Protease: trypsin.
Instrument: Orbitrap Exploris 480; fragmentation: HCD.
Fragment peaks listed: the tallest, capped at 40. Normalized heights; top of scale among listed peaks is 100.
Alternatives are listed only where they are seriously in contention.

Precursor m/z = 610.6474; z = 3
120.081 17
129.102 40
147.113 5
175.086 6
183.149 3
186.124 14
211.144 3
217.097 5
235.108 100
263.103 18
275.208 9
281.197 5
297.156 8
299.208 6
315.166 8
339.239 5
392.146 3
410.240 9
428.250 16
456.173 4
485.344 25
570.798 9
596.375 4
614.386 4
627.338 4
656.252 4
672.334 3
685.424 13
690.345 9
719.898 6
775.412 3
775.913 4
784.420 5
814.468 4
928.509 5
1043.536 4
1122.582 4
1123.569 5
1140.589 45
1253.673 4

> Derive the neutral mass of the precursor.
First m/z − 1.00728, then × 3: 1828.920 Da.

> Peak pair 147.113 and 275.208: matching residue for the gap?
A gap of 128.095 fits lysine (K), residue mass 128.095.

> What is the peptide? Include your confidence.
DFEGKIPDNEAEPIKK - confident, 99%

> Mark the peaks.
immonium F (120.081) | y1-H2O (129.102) | y1 (147.113) | internal-IP-CO (183.149) | internal-GK (186.124) | internal-IP (211.144) | a2 (235.108) | b2 (263.103) | y2 (275.208) | internal-EGK-H2O (297.156) | internal-GKI (299.208) | internal-EGK (315.166) | internal-KIP (339.239) | b3 (392.146) | internal-EGKI (428.250) | internal-PDNE (456.173) | y4 (485.344) | y10(2+) (570.798) | y5-H2O (596.375) | y5 (614.386) | y11(2+) (627.338) | internal-PDNEAE (656.252) | b6-H2O (672.334) | y6 (685.424) | b6 (690.345) | y13(2+) (719.898) | y14-H2O(2+) (775.412) | y14-NH3(2+) (775.913) | y14(2+) (784.420) | y7 (814.468) | y8 (928.509) | y9 (1043.536) | y10-H2O (1122.582) | y10-NH3 (1123.569) | y10 (1140.589) | y11 (1253.673)

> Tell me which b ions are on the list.
b2, b3 and b6.